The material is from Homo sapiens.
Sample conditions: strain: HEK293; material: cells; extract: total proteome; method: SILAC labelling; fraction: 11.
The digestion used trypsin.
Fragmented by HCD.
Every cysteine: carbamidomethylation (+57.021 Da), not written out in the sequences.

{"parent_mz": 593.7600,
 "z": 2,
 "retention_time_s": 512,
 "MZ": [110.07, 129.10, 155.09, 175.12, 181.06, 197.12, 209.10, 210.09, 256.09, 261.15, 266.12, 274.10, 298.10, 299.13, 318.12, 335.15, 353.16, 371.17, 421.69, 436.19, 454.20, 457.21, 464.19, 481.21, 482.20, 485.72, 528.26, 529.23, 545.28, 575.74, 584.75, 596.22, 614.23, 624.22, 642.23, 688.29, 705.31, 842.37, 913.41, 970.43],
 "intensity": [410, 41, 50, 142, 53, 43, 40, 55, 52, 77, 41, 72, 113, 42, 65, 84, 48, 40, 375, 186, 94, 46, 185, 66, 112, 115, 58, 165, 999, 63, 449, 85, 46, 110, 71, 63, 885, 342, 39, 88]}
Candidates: {"ESGAHCPLCR": "90%"}
Modifications: only the fixed ones; Molecular formula: C46H75N17O16S2; Mass error: +3.0 ppm; Intensity explained: 88%; Source protein: E3 ubiquitin-protein ligase RNF138 (RNF138, Q8WVD3); Protein positions: 49-58; Neutral mass: 1185.505 Da
Fragment ions: 110.07 -> immonium H, 175.12 -> y1, 209.10 -> internal AH, 256.09 -> b3-H2O, 266.12 -> internal GAH, 274.10 -> b3, 298.10 -> internal HC, 318.12 -> y2-NH3, 335.15 -> y2, 353.16 -> y5(2+), 371.17 -> internal CPL, 421.69 -> y6(2+), 454.20 -> a5, 457.21 -> y7(2+), 464.19 -> b5-H2O, 482.20 -> b5, 485.72 -> y8(2+), 528.26 -> y4-NH3, 529.23 -> y9(2+), 545.28 -> y4, 584.75 -> parent-H2O(2+), 614.23 -> a6, 624.22 -> b6-H2O, 642.23 -> b6, 688.29 -> y5-NH3, 705.31 -> y5, 842.37 -> y6, 913.41 -> y7, 970.43 -> y8